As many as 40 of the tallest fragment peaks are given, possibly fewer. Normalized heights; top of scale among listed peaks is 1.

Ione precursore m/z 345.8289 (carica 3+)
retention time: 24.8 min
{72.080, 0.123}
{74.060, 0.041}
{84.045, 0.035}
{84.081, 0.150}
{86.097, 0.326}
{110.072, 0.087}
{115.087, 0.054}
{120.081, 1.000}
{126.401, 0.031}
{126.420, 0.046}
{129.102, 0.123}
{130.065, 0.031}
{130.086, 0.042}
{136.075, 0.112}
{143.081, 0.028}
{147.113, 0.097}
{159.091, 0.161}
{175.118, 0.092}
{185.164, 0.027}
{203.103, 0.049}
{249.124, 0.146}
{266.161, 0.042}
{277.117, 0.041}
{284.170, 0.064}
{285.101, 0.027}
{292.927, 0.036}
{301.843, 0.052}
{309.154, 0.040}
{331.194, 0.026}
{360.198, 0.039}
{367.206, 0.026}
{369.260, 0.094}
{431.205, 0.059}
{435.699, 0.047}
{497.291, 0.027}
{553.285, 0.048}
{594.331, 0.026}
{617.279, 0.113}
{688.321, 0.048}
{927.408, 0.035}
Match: FEAAWM[+15.9949]HK
Confidence: high
Next best: n/a
PTMs: oxidation on M6 | Calculated monoisotopic mass: 1034.4644 Da | Precursor error: +0.5 ppm | Intensity explained: 67% | Bonds covered: 6 of 7 | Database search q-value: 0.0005 | Peptide ends: one end was not made by the enzyme | Order taken from the database: F1-E2
What each peak is: y1 2+ (74.060), imm. E-H2O (84.045), imm. K-NH3 (84.081), imm. H (110.072), int(AA-CO) (115.087), imm. F (120.081), y1-H2O (129.102), y1-NH3 (130.086), int(AA) (143.081), y1 (147.113), imm. W (159.091), a2 (249.124), y2-H2O (266.161), b2 (277.117), y2 (284.170), int(M[+15.9949]H) (285.101), y3-CH4SO (367.206), y3 (431.205), y7-H2O 2+ (435.699), y4-CH4SO (553.285), y4 (617.279), y5 (688.321)

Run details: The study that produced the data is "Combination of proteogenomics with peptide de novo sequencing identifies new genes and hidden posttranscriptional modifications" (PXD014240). The sample analysed here came from Sordaria macrospora. Sample conditions: strain: R19027 (wild type); genotype: wild type; genome: PRJNA391581; material: mycelium; time: 7 days; medium: BMM liquid medium; method: trypsin digestion, pH 8. The protein sample was treated with trypsin for digestion.